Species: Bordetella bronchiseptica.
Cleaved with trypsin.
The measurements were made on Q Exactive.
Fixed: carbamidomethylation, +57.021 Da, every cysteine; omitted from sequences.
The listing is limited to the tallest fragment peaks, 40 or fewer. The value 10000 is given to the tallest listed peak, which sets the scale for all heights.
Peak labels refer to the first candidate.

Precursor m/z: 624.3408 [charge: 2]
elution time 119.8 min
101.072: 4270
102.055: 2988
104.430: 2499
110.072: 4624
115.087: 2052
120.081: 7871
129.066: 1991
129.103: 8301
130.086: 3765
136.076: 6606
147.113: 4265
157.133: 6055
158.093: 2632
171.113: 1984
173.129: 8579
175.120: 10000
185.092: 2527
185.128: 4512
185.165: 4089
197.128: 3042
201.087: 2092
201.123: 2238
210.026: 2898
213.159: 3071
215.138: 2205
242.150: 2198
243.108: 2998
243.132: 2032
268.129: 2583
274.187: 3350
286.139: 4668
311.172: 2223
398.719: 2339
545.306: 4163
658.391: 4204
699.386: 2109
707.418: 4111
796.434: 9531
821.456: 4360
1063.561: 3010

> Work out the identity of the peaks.
y1 = 175.120 | y5 = 545.306 | y6 = 658.391 | y7 = 821.456 | y10 = 1063.561 | b2 = 185.128 | b3 = 242.150 | y1-NH3 = 158.093 | a2 = 157.133 | internal AGN = 243.108 | immonium E = 102.055 | immonium Y = 136.076

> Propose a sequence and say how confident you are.
LAGNAYLVEAAR, 0.99

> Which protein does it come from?
Acyl-coenzyme A dehydrogenase (L490_3918, A0ABR4RA56), residues 363 to 374.

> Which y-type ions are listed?
y1, y5, y6, y7 and y10.

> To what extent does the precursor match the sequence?
Theoretical m/z = 624.3408, thus error = 0.0 ppm.

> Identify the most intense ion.
The signal at m/z 175.120 is annotated y1: the last residue (R), charge 1+.